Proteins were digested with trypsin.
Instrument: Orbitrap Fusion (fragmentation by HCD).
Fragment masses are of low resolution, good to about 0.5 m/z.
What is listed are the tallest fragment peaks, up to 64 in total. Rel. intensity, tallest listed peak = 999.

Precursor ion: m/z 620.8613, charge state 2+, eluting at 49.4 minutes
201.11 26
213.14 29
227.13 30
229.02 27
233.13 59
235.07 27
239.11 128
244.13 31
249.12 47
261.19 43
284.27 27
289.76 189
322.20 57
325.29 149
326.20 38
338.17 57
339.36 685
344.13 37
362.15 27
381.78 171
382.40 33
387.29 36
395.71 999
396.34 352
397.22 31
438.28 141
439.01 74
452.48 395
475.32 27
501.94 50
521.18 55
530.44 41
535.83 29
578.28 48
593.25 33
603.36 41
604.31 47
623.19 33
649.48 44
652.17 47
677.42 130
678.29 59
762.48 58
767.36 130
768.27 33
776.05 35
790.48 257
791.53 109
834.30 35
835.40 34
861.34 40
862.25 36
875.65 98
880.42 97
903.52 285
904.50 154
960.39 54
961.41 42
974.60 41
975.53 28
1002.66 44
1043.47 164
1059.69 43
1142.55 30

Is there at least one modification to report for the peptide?
Nope.

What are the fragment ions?
y2 +GY 239.11, y3 +V 338.17, b5 578.28, b5++ 289.76, b6 +V 677.42, b6++ 339.36, b7 +L 790.48, b7++ 395.71, b8 +L 903.52, b8++ 452.48, b9 +V 1002.66, b10 +G 1059.69, a7 762.48, a8 875.65, a9 974.60, b6 isotope 678.29, b7 isotope 791.53, b8 isotope 904.50

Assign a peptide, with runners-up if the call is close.
* RLNHGVLLVGY, probability 99%

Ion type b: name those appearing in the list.
b5, b6, b7, b8, b9 and b10.

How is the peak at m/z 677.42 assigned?
m/z 677.42 = b6; the first 6 residues (RLNHGV), charge 1+.

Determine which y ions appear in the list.
y2 and y3.